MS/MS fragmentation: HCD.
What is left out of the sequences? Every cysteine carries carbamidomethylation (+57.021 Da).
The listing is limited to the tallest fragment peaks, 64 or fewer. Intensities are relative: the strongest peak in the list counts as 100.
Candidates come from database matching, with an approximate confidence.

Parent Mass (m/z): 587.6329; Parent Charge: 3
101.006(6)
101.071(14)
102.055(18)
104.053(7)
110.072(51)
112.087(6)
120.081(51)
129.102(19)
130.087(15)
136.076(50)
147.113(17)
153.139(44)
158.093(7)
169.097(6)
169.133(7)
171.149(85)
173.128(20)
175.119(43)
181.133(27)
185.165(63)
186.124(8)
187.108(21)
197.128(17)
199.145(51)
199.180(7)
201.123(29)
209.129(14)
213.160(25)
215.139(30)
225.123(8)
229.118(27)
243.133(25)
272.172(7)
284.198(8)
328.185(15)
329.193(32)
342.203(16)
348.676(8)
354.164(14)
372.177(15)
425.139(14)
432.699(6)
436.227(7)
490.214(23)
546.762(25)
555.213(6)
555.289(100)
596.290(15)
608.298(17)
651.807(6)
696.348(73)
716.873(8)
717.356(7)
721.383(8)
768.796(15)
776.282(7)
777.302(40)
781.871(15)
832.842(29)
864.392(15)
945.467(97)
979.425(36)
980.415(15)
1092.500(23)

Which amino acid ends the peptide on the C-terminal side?
R (arginine).

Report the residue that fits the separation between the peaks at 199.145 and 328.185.
The gap comes to 129.040. The residue that fits is glutamate (E), residue mass 129.043.

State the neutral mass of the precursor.
Result 1759.877 Da; calc: (m/z − 1.00728) × 3.

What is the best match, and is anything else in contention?
1. VVELEVLDGHDPEPGR - firm

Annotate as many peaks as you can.
102.06: imm E, 110.07: imm H, 112.09: imm R-NH3, 158.09: y1-NH3, 171.15: a2, 175.12: y1, 181.13: b2-H2O, 199.15: b2, 328.19: b3, 329.19: y3, 342.20: int VEL, 354.16: int ELE-H2O, 372.18: int ELE, 425.14: int DGHD, 432.70: y8++, 490.21: y9++, 546.76: y10++, 555.29: y5, 596.29: y11++, 651.81: y12-H2O++, 717.36: y13++, 781.87: y14++, 864.39: y8, 979.43: y9, 1092.50: y10

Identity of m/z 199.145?
The peak at m/z 199.145 is b2: the first 2 residues (VV), charge 1+.

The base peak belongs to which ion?
The peak at m/z 555.289 is y5: the last 5 residues (PEPGR), charge 1+.